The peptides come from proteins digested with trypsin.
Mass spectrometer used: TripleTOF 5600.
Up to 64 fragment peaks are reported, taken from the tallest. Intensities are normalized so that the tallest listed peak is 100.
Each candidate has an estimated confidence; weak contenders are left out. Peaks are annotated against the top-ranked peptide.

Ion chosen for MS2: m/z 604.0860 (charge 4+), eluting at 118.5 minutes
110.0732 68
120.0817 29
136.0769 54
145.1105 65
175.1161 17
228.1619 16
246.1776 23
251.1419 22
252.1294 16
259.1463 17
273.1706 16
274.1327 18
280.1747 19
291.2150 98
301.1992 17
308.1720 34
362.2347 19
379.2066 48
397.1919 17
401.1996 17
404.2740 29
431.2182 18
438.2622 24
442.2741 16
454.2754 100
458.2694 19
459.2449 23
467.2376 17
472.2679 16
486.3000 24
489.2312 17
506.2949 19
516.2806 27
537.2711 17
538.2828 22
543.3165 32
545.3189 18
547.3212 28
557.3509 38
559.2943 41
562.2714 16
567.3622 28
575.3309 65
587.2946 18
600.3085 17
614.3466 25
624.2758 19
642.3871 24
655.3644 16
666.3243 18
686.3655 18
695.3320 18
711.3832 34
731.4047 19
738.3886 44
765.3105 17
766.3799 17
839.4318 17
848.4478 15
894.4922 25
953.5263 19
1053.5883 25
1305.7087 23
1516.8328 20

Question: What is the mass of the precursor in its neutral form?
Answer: (m/z − 1.00728) × 4 = 2412.315 Da.

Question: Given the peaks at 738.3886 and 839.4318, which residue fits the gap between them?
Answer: The peaks are 101.0432 apart, matching threonine (T) with residue mass 101.0477.

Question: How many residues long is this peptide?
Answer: 20 residues in total.

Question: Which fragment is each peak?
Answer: 291.2150 (y1 +K[+144.1021]); 454.2754 (y2 +Y); 567.3622 (y3 +L); 1053.5883 (y9); 731.4047 (y13^2+); 308.1720 (b1 +[+144.1021]-Y); 379.2066 (b2 +A); 575.3309 (b4 +PV); 738.3886 (b5 +Y); 839.4318 (b6 +T); 587.2946 (y10-NH3^2+); 280.1747 (a1); 110.0732 (immonium H); 136.0769 (immonium Y); 145.1105 (cleaved tag)

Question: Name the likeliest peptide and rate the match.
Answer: [+144.1021]-YAPVYTISALHGTGVGDLYK[+144.1021]
Estimated confidence: 90%

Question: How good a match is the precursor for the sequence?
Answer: A theoretical m/z of 604.0806 puts the error at +8.9 ppm.